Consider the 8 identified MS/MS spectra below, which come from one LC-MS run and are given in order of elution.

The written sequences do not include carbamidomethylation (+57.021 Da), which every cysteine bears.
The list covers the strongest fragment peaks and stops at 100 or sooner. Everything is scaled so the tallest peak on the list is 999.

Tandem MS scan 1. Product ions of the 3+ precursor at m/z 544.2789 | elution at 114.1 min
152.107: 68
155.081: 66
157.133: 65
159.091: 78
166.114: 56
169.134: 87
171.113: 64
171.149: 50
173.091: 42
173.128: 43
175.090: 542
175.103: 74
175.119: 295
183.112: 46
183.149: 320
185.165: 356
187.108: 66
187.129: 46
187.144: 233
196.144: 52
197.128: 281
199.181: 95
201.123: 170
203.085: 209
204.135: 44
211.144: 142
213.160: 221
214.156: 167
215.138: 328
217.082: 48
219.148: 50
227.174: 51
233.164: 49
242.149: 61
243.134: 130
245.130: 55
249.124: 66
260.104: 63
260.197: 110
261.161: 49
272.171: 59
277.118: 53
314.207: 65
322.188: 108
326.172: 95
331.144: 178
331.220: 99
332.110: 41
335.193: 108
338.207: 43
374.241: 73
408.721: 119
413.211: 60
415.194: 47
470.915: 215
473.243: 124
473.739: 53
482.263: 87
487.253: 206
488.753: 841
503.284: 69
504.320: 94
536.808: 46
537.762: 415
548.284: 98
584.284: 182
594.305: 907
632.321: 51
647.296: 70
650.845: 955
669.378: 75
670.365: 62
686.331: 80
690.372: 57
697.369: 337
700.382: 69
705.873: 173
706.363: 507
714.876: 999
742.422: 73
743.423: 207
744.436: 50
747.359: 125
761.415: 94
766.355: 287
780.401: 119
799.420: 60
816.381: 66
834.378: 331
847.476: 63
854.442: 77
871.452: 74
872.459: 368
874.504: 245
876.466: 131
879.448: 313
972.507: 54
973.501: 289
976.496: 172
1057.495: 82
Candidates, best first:
#1 AMQIIEELENERR, 99%
Modified residues: none | Molecular formula: C67H115N21O24S
Peaks accounted for:
714.876  y11²⁺
650.845  y10²⁺
594.305  y9²⁺
175.090  a2
706.363  y11-NH3²⁺
537.762  y8²⁺
175.119  y1
203.085  b2
331.144  b3
705.873  y11-H2O²⁺
473.243  y7²⁺
780.401  y12²⁺
408.721  y6²⁺
331.220  y2
1057.495  y8-NH3
166.114  y2²⁺

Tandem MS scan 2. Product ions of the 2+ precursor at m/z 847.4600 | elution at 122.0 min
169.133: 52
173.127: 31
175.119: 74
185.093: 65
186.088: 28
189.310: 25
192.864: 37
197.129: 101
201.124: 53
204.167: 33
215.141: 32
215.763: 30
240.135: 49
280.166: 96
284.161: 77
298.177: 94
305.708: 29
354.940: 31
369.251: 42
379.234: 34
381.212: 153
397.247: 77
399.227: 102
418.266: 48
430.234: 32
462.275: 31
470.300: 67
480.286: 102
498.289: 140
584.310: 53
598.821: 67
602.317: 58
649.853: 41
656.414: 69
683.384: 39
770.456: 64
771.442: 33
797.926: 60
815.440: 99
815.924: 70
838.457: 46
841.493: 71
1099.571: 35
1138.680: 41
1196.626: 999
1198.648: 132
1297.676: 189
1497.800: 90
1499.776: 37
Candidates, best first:
#1 VPSLTPEEANPLTAVR, 99%
Modified residues: none | Molecular formula: C74H124N20O25
Peaks accounted for:
1196.626  y11
1297.676  y12
498.289  b5
480.286  b5-H2O
399.227  internal PSLT
197.129  b2
280.166  internal PSL-H2O
298.177  internal PSL
1497.800  y14
397.247  b4
284.161  b3
175.119  y1
841.493  y8
656.414  y6
598.821  y11²⁺
470.300  a5
185.093  internal PS
770.456  y7
797.926  y15²⁺
201.124  internal SL
169.133  a2
838.457  prec-H2O²⁺
369.251  a4
1099.571  y10
379.234  b4-H2O
215.141  internal LT
173.127  internal SL-CO
186.088  internal AN

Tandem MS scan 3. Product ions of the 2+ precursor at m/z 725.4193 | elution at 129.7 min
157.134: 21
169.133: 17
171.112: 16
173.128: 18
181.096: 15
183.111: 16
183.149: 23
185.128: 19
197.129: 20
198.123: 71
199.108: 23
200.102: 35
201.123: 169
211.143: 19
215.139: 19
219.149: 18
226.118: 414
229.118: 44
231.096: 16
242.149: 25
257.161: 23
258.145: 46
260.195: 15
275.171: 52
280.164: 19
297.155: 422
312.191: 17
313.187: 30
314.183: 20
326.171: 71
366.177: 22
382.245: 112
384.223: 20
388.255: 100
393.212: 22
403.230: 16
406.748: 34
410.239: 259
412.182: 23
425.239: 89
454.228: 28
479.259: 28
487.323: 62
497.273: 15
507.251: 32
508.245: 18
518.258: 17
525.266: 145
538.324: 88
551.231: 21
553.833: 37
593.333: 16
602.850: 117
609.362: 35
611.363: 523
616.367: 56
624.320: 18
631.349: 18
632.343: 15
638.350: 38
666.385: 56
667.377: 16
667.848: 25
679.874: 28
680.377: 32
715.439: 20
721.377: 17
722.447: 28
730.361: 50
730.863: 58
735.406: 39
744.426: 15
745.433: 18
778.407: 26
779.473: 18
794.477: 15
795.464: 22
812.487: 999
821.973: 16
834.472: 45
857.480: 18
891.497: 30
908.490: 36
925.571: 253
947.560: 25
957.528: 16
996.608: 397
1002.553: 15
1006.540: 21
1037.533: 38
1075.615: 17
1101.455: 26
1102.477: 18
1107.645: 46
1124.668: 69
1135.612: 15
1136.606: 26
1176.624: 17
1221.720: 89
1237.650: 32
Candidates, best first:
#1 DLPQALPVEVLQK, 99%
Modified residues: none | Molecular formula: C66H112N16O20
Peaks accounted for:
812.487  y7
611.363  y11²⁺
297.155  internal PQA
226.118  internal PQ
996.608  y9
410.239  internal LPQA
925.571  y8
201.123  a2
525.266  b5
602.850  y11-NH3²⁺
388.255  y3
425.239  internal PVEV
1221.720  y11
538.324  internal PVEVL
326.171  b3
198.123  internal PQ-CO
1124.668  y10
487.323  y4
666.385  internal PVEVLQ
616.367  y5
275.171  y2
1107.645  y10-NH3
258.145  y2-NH3
834.472  b8
229.118  b2
735.406  b7
638.350  b6
553.833  y10-H2O²⁺
200.102  internal QA
406.748  y7²⁺
507.251  b5-H2O
313.187  internal QAL
454.228  b4
242.149  internal LQ
183.149  internal LP-CO
257.161  y2-H2O
795.464  y7-NH3
157.134  internal AL-CO
715.439  y6
197.129  internal PV
185.128  internal AL
211.143  internal LP
508.245  b5-NH3
169.133  internal PV-CO
794.477  y7-H2O
497.273  a5

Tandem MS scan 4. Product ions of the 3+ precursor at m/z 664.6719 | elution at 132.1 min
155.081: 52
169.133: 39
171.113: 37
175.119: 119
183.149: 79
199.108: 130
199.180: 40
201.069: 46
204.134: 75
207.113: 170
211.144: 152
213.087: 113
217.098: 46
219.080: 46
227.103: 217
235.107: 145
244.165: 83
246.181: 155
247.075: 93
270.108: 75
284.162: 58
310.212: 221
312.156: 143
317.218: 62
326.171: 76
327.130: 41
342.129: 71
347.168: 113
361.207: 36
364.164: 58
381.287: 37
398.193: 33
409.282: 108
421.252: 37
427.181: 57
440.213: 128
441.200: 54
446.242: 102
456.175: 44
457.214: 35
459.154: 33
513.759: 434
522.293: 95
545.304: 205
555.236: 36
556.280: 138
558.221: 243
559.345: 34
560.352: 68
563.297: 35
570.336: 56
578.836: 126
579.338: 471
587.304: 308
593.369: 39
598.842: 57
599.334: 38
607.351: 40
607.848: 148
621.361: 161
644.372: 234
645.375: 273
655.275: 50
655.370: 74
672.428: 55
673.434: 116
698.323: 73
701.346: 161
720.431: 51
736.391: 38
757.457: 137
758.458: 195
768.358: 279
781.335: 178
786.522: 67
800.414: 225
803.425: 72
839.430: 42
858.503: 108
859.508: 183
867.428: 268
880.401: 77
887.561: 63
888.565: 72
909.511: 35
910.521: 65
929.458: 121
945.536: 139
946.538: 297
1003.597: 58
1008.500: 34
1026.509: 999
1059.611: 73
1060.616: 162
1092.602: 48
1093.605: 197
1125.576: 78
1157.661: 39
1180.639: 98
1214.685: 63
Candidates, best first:
#1 MDPDVPLVVPEVNPEDVK, 99%
Modified residues: none | Molecular formula: C88H142N20O30S
Peaks accounted for:
1026.509  y9
513.759  y9²⁺
587.304  y5
768.358  b7
867.428  b8
558.221  b5
800.414  y7
310.212  internal VPL
701.346  y6
621.361  internal PDVPLV
246.181  y2
312.156  internal PDV
440.213  internal PEVN
929.458  y8
409.282  internal VPLV
522.293  internal PDVPL
247.075  b2
1125.576  y10
326.171  internal VPE
342.129  internal PED
427.181  internal DPDV
441.200  internal PEDV
655.275  b6
219.080  a2
456.175  internal NPED
839.430  a8
361.207  y3
563.297  y10²⁺
1008.500  y9-H2O
459.154  b4
Probably mixed in: FSFSTLVVVGDR, charge 2, m/z 663.86; its peaks: y1 175.119, b2 235.107, y3 347.168, y5 545.304, y6 644.372, y7 757.457, y8 858.503, y9 945.536, y10 1092.602

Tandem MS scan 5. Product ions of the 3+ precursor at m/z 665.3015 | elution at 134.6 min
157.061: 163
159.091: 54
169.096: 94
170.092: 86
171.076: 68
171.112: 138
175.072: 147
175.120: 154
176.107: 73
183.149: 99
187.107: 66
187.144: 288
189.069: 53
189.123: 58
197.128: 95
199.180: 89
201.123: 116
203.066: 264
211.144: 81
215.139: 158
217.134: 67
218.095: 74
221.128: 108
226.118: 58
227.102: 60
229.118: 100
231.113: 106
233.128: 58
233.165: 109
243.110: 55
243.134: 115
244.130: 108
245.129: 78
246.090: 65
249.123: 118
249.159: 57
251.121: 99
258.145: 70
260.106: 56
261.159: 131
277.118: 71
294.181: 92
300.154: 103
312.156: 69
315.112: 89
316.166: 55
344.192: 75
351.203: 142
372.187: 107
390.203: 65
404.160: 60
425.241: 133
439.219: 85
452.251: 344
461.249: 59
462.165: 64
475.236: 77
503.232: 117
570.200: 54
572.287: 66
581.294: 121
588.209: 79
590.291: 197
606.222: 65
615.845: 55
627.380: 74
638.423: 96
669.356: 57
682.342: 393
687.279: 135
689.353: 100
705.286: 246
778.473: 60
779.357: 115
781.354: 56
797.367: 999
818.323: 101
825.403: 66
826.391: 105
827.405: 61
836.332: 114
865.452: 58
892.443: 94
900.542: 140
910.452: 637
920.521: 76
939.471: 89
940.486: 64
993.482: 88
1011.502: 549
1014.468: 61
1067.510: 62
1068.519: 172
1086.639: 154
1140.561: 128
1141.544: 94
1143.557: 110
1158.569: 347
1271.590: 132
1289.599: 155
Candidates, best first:
#1 SDMGASGVMFTLDTETGFK, 99%
Modified residues: none | Molecular formula: C85H132N20O31S2
Peaks accounted for:
797.367  y7
910.452  y8
1011.502  y9
682.342  y6
1158.569  y10
452.251  y4
187.144  internal TL-CO
203.066  b2
705.286  b8
215.139  internal TL
1289.599  y11
175.072  a2
351.203  y3
687.279  b8-H2O
1271.590  y11-H2O
1140.561  y10-H2O
581.294  y5
249.123  internal FT
201.123  internal LD-CO
779.357  y7-H2O
836.332  b9
221.128  internal FT-CO
244.130  internal SGV
231.113  internal FT-H2O
818.323  b9-H2O
229.118  internal LD
197.128  internal TL-H2O
1141.544  y10-NH3
892.443  y8-H2O
294.181  y2
993.482  y9-H2O
588.209  b7-H2O
176.107  y3²⁺
606.222  b7
462.165  b5
226.118  internal SGV-H2O
260.106  internal MGA
189.069  internal MG

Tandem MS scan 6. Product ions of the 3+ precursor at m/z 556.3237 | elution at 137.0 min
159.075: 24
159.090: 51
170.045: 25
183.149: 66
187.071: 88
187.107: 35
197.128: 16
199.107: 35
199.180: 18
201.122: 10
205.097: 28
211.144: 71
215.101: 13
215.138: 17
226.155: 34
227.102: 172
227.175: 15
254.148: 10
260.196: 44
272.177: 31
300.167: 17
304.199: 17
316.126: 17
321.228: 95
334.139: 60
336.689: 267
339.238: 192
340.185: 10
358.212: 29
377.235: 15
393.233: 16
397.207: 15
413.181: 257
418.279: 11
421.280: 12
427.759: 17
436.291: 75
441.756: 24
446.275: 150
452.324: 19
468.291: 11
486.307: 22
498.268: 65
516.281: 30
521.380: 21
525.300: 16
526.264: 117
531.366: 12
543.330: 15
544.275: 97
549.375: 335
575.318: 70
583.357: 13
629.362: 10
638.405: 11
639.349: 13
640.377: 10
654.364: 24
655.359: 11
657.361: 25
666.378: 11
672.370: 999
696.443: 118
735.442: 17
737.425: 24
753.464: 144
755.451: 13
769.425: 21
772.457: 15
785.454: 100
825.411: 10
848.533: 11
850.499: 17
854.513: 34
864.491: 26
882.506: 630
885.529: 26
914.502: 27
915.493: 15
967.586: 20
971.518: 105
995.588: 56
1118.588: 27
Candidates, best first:
#1 KPIPLFGEIPEWLK, 99%
Modified residues: none | Molecular formula: C83H127N17O19
Peaks accounted for:
672.370  y5
882.506  b8
549.375  b5
336.689  y5²⁺
413.181  internal PEW
339.238  b3
227.102  internal PE
446.275  y3
753.464  b7
696.443  b6
526.264  internal IPEW
971.518  y8
785.454  y6
544.275  internal PLFGE
321.228  b3-H2O
187.071  internal GE
436.291  b4
211.144  internal PI
575.318  y4
183.149  internal PI-CO
334.139  internal FGE
995.588  b9
159.090  imm W
260.196  y2
199.107  internal PE-CO
854.513  a8
226.155  b2
358.212  internal PLF
205.097  internal FG
914.502  y7
1118.588  y9
864.491  b8-H2O
657.361  internal PLFGEI
441.756  b8²⁺
159.075  internal GE-CO
654.364  y5-H2O
521.380  a5
316.126  internal EW
393.233  y6²⁺
377.235  b7²⁺
397.207  internal GEIP
421.280  internal PIPL
531.366  b5-H2O
418.279  b4-H2O
340.185  internal EIP

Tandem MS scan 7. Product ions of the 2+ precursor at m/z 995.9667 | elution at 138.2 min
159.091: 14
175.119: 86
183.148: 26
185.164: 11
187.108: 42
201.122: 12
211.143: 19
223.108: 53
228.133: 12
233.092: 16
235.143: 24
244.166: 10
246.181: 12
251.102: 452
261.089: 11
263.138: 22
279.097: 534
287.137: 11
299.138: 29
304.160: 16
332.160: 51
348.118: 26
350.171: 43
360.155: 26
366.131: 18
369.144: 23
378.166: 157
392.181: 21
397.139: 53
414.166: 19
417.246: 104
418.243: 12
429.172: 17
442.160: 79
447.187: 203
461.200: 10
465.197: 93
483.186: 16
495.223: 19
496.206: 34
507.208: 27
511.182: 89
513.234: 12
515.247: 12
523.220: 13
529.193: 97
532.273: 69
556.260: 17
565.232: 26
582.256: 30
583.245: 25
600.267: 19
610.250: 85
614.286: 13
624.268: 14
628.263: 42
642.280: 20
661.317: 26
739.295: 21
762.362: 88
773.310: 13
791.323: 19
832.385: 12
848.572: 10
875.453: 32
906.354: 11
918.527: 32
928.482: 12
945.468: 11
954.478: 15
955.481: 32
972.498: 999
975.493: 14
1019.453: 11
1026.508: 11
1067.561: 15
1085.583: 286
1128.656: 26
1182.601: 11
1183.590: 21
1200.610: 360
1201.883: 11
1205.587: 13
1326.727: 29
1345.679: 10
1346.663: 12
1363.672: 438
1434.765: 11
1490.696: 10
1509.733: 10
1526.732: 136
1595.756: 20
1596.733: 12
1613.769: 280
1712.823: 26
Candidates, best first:
#1 DYVSYYDLPITEDLER, 99%
Modified residues: none | Molecular formula: C90H131N19O32
Peaks accounted for:
972.498  y8
279.097  b2
251.102  a2
1363.672  y11
1200.610  y10
1085.583  y9
1613.769  y13
447.187  b4-H2O
378.166  b3
1526.732  y12
417.246  y3
529.193  internal SYYD
465.197  b4
762.362  y6
175.119  y1
610.250  b5-H2O
442.160  internal YYD
532.273  y4
350.171  a3
628.263  b5
187.108  internal VS
875.453  y7
955.481  y8-NH3
661.317  y5
360.155  b3-H2O
1712.823  y14
183.148  internal LP-CO
235.143  internal YV-CO
263.138  internal YV
392.181  internal YDL
1183.590  y10-NH3
1595.756  y13-H2O
211.143  internal LP
414.166  internal SYY
791.323  b6
600.267  a5
556.260  internal PITED
304.160  y2
773.310  b6-H2O
515.247  y4-NH3
513.234  internal YVSY
1596.733  y13-NH3
906.354  b7
287.137  y2-NH3
261.089  b2-H2O
1182.601  y10-H2O

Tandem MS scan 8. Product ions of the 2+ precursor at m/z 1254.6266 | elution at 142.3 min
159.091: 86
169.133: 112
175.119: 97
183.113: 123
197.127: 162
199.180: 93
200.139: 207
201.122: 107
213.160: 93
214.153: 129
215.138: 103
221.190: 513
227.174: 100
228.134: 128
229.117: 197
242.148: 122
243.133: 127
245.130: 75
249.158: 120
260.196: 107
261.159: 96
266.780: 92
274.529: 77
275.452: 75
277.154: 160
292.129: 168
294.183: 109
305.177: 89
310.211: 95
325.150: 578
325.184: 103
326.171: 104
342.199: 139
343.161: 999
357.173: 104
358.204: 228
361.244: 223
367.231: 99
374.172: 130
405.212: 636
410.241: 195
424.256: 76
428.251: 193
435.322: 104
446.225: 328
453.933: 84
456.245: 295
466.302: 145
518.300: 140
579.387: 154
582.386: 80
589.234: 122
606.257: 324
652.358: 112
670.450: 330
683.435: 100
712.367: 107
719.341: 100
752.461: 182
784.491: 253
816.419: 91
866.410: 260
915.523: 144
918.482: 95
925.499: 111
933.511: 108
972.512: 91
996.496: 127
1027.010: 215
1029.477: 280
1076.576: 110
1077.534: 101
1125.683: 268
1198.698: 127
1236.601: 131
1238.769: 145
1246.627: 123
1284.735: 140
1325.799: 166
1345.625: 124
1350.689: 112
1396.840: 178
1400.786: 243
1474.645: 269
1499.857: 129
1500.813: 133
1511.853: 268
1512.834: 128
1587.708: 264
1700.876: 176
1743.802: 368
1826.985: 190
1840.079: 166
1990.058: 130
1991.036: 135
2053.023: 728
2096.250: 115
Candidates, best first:
#1 EVNIPVLGVIENMAYFICPSDK, 99%
Modified residues: only the fixed ones | Molecular formula: C113H178N26O34S2
Peaks accounted for:
343.161  b3
2053.023  y18
325.150  b3-H2O
1743.802  y15
446.225  y4
606.257  y5
456.245  b4
1029.477  y8
1474.645  y12
1587.708  y13
866.410  y7
1027.010  y18²⁺
229.117  b2
428.251  a4
579.387  internal PVLGVI
466.302  internal PVLGV
589.234  y5-NH3
652.358  b6
201.122  a2
719.341  y6
367.231  internal PVLG
310.211  internal IPV
424.256  internal VNIP

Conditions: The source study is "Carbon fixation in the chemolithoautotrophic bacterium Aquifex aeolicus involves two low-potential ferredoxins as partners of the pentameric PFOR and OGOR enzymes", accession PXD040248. organism=Aquifex aeolicus. The sample: strain: VF5; material: cells; medium: SME mineral medium with thiosulfate under H2/CO2; time: late exponential phase; extract: total protein extract (5% SDS), S-Trap digestion. The digest was prepared with trypsin. Measured on Q Exactive (HCD).